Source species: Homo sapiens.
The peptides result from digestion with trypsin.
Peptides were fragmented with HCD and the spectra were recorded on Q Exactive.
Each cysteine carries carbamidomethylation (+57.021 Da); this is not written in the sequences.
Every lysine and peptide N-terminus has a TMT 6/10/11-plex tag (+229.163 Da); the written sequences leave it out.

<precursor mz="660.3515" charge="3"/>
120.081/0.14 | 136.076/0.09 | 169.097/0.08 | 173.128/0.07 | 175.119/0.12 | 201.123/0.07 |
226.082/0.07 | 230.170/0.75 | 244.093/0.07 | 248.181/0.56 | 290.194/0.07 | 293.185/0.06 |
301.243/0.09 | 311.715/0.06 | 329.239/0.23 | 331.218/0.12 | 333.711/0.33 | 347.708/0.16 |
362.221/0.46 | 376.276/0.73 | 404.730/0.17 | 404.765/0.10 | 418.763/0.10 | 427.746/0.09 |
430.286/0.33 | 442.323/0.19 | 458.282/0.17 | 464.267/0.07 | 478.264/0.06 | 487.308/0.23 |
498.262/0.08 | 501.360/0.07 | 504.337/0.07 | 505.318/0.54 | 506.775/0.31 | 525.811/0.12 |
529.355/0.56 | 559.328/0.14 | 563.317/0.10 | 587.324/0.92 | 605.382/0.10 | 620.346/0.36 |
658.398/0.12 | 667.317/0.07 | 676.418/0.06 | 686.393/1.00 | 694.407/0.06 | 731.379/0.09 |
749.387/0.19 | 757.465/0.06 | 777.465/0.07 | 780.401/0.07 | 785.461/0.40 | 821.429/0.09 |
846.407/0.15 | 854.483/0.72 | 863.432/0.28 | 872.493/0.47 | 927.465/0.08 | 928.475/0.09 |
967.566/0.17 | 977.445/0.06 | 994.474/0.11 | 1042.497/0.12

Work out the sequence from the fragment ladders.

The precursor ion at m/z 660.3515 carries charge 3+, so its neutral mass is 1978.033 Da.

y series, read from the C-terminus, starting from water plus a proton (19.018):
y1 376.276: +357.258 = K(+229.16)
y2 505.318: +129.042 = E
y3 620.346: +115.028 = D
y4 749.387: +129.041 = E
y5 863.432: +114.045 = N
y6 994.474: +131.042 = M
Intact peptide (MH+) less the final y ion: 984.57 = a gap (residues unknown)

From the N-terminus, the b series, with one proton (1.007) as its origin:
b1 329.239: +328.232 = V with the terminal +229.16
b2 458.282: +129.043 = E
b3 587.324: +129.042 = E
b4 686.393: +99.069 = V
b5 785.461: +99.068 = V
b6 872.493: +87.032 = S

b 872.493 plus y 994.474 differs from the neutral mass plus two protons by 113.08 = L/I

VEEVVSLMNEDEK is the matched peptide, and its calculated mass is 1978.033 Da. The masses do not tell L from I, so that choice is not read from the ladders.

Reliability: secure
Peak labels: 173.128 is int. SL-CO, 201.123 is int. SL, 226.082 is int. NE-H2O, 230.170 is intact tag, 244.093 is int. NE, 301.243 is a1, 329.239 is b1, 376.276 is y1, 430.286 is a2, 458.282 is b2, 487.308 is y2-H2O, 505.318 is y2, 559.328 is a3, 587.324 is b3, 620.346 is y3, 658.398 is a4, 686.393 is b4, 731.379 is y4-H2O, 749.387 is y4, 757.465 is a5, 785.461 is b5, 846.407 is y5-NH3, 854.483 is b6-H2O, 863.432 is y5, 872.493 is b6, 967.566 is b7-H2O, 977.445 is y6-NH3, 994.474 is y6